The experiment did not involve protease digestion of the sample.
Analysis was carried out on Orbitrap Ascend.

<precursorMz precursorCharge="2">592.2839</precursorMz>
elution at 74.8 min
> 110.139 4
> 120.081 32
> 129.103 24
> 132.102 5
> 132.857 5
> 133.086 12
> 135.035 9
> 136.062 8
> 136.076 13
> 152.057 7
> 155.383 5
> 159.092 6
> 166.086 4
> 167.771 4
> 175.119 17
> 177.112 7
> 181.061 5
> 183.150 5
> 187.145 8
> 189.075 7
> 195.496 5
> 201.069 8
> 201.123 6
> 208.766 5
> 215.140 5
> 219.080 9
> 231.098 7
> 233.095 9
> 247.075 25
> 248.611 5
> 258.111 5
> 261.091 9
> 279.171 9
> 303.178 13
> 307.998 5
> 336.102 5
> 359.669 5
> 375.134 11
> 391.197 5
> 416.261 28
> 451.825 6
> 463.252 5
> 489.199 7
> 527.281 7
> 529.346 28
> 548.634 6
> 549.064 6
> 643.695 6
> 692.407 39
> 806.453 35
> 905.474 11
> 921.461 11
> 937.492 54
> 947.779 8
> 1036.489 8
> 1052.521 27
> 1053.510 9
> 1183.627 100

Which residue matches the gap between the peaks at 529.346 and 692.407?
The residue matching the gap of 163.061 is tyrosine (Y), residue mass 163.063.

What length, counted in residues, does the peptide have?
Peptide length = 9 residues.

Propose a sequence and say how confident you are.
{"MDMNYIIQR": "high, 99%"}

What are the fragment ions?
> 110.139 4 [unassigned]
> 120.081 32 [unassigned]
> 129.103 24 [unassigned]
> 132.102 5 [unassigned]
> 132.857 5 [unassigned]
> 133.086 12 [unassigned]
> 135.035 9 [unassigned]
> 136.062 8 [unassigned]
> 136.076 13 [imm Y]
> 152.057 7 [unassigned]
> 155.383 5 [unassigned]
> 159.092 6 [unassigned]
> 166.086 4 [unassigned]
> 167.771 4 [unassigned]
> 175.119 17 [y1]
> 177.112 7 [unassigned]
> 181.061 5 [unassigned]
> 183.150 5 [unassigned]
> 187.145 8 [unassigned]
> 189.075 7 [unassigned]
> 195.496 5 [unassigned]
> 201.069 8 [unassigned]
> 201.123 6 [unassigned]
> 208.766 5 [unassigned]
> 215.140 5 [unassigned]
> 219.080 9 [a2]
> 231.098 7 [unassigned]
> 233.095 9 [unassigned]
> 247.075 25 [b2]
> 248.611 5 [unassigned]
> 258.111 5 [unassigned]
> 261.091 9 [unassigned]
> 279.171 9 [unassigned]
> 303.178 13 [y2]
> 307.998 5 [unassigned]
> 336.102 5 [unassigned]
> 359.669 5 [unassigned]
> 375.134 11 [unassigned]
> 391.197 5 [internal-NYI]
> 416.261 28 [y3]
> 451.825 6 [unassigned]
> 463.252 5 [unassigned]
> 489.199 7 [unassigned]
> 527.281 7 [unassigned]
> 529.346 28 [y4]
> 548.634 6 [unassigned]
> 549.064 6 [unassigned]
> 643.695 6 [unassigned]
> 692.407 39 [y5]
> 806.453 35 [y6]
> 905.474 11 [unassigned]
> 921.461 11 [unassigned]
> 937.492 54 [y7]
> 947.779 8 [unassigned]
> 1036.489 8 [unassigned]
> 1052.521 27 [y8]
> 1053.510 9 [unassigned]
> 1183.627 100 [unassigned]

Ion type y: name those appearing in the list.
y1, y2, y3, y4, y5, y6, y7 and y8.

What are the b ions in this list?
b2.

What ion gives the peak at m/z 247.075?
m/z 247.075 = b2; the first 2 residues (MD), charge 1+.